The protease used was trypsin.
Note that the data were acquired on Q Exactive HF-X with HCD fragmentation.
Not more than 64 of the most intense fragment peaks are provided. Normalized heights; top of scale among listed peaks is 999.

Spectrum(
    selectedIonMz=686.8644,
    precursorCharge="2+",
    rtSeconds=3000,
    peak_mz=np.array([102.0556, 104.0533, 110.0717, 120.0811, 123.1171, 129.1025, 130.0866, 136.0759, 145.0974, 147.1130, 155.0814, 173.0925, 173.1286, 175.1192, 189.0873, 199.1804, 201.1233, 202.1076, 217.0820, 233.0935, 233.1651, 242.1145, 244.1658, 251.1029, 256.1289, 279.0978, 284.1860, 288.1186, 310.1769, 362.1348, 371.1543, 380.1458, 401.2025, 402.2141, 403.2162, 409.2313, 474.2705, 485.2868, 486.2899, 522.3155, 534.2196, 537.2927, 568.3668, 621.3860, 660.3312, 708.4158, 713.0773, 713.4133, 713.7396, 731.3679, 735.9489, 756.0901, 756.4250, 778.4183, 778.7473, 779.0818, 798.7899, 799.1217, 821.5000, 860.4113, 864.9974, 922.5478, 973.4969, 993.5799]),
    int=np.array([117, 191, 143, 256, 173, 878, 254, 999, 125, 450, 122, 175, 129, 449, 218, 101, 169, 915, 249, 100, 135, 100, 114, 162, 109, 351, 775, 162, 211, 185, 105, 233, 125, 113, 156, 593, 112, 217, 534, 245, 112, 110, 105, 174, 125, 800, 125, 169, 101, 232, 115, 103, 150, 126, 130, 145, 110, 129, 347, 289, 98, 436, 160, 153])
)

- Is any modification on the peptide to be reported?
  Negative.

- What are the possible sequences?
  YDTATISVLPHR
Confidence: confident

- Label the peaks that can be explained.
  Imm-Y at 136.0759 | y6+ at 708.4158 | y3+ at 409.2313 | y1+ at 175.1192 | y8+ at 922.5478 | b2+ at 279.0978 | y7+ at 821.5000 | y4+ at 522.3155 | b3+ at 380.1458 | b3-H2O+ at 362.1348 | y5+ at 621.3860 | a2+ at 251.1029 | internal DTA at 288.1186 | y9+ at 993.5799 | Imm-H at 110.0717 | b5-H2O+ at 534.2196

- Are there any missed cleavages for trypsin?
  None were missed.